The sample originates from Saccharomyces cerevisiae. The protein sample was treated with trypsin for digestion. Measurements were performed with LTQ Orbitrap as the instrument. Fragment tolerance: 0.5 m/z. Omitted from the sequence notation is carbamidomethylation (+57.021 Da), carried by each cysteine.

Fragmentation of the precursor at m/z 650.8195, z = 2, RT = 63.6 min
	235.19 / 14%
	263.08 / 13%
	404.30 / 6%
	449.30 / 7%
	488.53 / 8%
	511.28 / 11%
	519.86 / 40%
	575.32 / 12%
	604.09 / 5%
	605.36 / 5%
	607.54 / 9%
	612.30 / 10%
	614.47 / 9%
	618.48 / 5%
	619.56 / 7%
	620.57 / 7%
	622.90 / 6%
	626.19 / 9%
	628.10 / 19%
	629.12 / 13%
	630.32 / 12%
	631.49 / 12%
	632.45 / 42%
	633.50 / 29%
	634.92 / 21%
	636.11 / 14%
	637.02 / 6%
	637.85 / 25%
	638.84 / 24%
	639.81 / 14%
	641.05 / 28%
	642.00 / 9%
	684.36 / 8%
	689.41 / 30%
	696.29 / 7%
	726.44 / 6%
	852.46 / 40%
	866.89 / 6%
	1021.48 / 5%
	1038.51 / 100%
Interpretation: YVWYNSGGNLK, 99%
Theoretical neutral mass: 1299.6248 Da
Precursor mass error: -0.3 ppm
Cleavages seen: 4 of 10
Source protein: Transcription initiation factor IIE subunit beta (TFA2, P36145)
Residues: 243-253
Protein's organism: Saccharomyces cerevisiae
Precursor neutral mass: 1299.624 Da
Assignments:
a2+	235.19
b2+	263.08
b3+	449.30
y9++	519.86
y6+	575.32
b4+	612.30
y7+	689.41
b5+	726.44
y8+	852.46
y9-NH3+	1021.48
y9+	1038.51